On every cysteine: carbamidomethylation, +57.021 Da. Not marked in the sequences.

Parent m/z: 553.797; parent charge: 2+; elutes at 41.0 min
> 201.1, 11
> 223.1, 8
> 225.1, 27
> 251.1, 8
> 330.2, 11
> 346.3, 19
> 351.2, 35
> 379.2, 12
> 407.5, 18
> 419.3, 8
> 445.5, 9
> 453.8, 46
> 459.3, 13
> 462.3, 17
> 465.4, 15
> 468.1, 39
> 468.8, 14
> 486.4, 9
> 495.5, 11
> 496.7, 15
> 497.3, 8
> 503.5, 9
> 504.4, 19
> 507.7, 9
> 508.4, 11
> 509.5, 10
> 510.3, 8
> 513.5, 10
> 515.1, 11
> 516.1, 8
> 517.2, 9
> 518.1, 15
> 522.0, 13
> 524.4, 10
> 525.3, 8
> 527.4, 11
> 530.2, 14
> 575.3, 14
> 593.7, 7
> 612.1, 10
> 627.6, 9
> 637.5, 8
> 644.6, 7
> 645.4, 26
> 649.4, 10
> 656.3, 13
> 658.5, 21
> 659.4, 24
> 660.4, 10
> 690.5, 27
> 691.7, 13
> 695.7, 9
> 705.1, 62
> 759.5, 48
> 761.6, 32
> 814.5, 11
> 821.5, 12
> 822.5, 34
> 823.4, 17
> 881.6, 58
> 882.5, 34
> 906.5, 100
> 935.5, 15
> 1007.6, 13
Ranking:
  VTFNS[Formyl]ALAQK [0.90]
PTMs: formylation on S5 | Molecular formula: C49H79N13O16 | Theoretical neutral mass: 1105.5768 Da | Matched intensity: 31% | Bond coverage: 6 of 9 | Order not fixed by the main ion series: S5-A6, A8-K10
Peak identities:
b2 201.1
b3-H2O 330.2
y3 346.3
y8++ 453.8
y4 459.3
b4 462.3
y9++ 504.4
y6 645.4
y7 759.5
b7 761.6
b8-H2O 814.5
y8 906.5
y9 1007.6

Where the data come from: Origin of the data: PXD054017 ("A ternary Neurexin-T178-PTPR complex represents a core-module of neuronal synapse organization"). The study's record names Mus musculus and Rattus norvegicus. The sample: material: brain membrane fraction; treatment: affinity purification with anti-NRX1-3; method: Orbitrap Elite, CID top10. The peptides result from digestion with trypsin. The technique used to fragment the peptides was CID. Fragment tolerance: 0.5 m/z.